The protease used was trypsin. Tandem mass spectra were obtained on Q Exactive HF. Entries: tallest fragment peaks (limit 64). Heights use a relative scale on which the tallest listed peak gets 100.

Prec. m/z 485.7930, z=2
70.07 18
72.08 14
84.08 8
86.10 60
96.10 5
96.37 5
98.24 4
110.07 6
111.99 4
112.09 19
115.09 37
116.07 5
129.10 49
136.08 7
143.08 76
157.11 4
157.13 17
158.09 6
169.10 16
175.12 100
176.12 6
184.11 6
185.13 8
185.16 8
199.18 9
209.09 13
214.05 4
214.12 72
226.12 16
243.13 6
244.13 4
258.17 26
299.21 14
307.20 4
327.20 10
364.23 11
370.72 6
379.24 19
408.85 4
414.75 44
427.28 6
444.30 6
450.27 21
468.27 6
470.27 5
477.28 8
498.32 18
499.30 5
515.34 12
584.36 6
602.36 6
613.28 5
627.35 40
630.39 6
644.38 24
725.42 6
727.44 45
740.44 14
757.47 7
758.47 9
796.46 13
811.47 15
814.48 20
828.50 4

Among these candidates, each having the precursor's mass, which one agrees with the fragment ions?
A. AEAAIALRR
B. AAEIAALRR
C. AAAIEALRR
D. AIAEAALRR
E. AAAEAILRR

Answer: C

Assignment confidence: 99%
Annotation: 86.10 (imm(L/I)), 112.09 (imm(R-NH3)), 115.09 (a2), 143.08 (b2), 157.11 (y1-H2O), 157.13 (internal AI-CO), 158.09 (y1-NH3), 175.12 (y1), 185.13 (internal AI), 214.12 (b3), 243.13 (internal IE), 258.17 (y4²⁺), 299.21 (a4), 327.20 (b4), 370.72 (y6-NH3²⁺), 379.24 (y6²⁺), 414.75 (y7²⁺), 427.28 (y3-NH3), 444.30 (y3), 450.27 (y8²⁺), 470.27 (internal EALR), 477.28 (precursor-NH3²⁺), 498.32 (y4-NH3), 515.34 (y4), 627.35 (y5-NH3), 644.38 (y5), 740.44 (y6-NH3), 757.47 (y6), 796.46 (b8), 811.47 (y7-NH3), 828.50 (y7)